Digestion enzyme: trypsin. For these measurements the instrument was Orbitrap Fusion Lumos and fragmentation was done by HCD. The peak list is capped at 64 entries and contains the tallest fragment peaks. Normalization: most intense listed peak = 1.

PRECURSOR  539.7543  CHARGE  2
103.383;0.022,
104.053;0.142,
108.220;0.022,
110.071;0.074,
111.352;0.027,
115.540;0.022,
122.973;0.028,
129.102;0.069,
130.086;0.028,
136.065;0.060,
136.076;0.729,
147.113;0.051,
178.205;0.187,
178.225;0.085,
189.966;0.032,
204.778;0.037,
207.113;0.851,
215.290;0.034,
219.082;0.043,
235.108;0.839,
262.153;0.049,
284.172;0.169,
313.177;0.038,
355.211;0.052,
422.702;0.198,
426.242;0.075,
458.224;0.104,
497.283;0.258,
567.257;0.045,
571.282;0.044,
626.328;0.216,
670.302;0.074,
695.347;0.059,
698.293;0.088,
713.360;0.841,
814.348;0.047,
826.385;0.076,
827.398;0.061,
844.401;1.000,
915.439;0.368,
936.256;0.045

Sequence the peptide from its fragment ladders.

The precursor is at m/z 539.7543, its charge is 2+, and its neutral mass is 1077.494 Da.

y series (read from the C-terminus; start 19.018, water plus a proton):
y1 147.113: +128.095 = K
y2 284.172: +137.059 = H
y3 355.211: +71.039 = A
y4 426.242: +71.031 = A
y5 497.283: +71.041 = A
y6 626.328: +129.045 = E
y7 713.360: +87.032 = S
y8 844.401: +131.041 = M
y9 915.439: +71.038 = A
The whole peptide (MH+) lies 163.06 above the last y ion, matching Y

The peptide assignment is YAMSEAAAHK, for which the calculated mass is 1077.491 Da.

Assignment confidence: firm
Ions assigned:
  104.053 imm(M)
  110.071 imm(H)
  129.102 y1-H2O
  130.086 y1-NH3
  136.076 imm(Y)
  147.113 y1
  207.113 a2
  219.082 internal MS
  235.108 b2
  284.172 y2
  355.211 y3
  422.702 y8^2+
  426.242 y4
  458.224 y9^2+
  497.283 y5
  626.328 y6
  695.347 y7-H2O
  713.360 y7
  826.385 y8-H2O
  844.401 y8
  915.439 y9